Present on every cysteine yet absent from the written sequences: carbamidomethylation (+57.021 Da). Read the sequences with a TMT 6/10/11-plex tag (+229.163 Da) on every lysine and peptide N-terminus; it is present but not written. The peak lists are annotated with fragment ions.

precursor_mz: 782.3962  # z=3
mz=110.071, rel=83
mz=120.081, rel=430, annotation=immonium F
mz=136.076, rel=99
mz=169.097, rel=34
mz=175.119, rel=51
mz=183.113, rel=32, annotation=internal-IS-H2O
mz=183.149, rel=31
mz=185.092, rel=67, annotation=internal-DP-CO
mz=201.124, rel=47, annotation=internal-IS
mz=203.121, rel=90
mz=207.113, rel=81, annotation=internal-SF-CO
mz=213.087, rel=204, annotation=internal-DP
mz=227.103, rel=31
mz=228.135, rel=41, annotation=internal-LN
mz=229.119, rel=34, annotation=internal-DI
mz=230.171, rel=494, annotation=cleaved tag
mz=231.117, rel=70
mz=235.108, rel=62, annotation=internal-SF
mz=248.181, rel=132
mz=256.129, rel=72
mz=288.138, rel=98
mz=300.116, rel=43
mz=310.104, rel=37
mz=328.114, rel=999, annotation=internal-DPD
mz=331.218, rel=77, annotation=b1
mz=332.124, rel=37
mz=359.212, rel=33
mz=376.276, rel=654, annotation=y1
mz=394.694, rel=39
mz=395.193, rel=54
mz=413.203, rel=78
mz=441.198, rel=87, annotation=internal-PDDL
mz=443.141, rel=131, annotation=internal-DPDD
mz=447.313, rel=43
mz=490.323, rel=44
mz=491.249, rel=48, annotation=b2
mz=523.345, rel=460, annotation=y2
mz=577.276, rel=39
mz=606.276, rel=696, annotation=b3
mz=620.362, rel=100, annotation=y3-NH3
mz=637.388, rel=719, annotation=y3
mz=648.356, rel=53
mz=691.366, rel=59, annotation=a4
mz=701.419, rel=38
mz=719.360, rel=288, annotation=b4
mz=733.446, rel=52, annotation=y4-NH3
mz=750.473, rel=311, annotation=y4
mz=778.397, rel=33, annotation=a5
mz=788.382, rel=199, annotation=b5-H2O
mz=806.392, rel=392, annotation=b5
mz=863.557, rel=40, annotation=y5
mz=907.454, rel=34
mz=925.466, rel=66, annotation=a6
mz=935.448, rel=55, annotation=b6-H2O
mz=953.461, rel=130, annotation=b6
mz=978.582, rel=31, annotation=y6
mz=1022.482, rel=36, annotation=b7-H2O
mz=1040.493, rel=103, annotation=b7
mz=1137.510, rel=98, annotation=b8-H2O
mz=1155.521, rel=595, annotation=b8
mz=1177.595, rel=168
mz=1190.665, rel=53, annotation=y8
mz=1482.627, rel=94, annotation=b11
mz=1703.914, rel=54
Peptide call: TCDISFSDPDDLLNFK
Posterior probability: 99%
Modified residues: only the fixed ones
Formula: C98[13C]8H163N21[15N]2O34S
Calculated mass: 2344.1663 Da
Matched intensity: 84%
Backbone bonds with an ion: 14 of 15
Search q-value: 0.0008
Organism: Homo sapiens

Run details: The biological material was derived from Homo sapiens. Conditions of this sample: material: esophageal biopsy; multiplexed: Barrett's esophagus, paired adjacent normal and non-Barrett's control biopsies. The peptides come from proteins digested with trypsin. Acquisition instrument: Q Exactive HF-X. Fragment peaks have been charge-reduced to 1+ wherever their charge could be determined.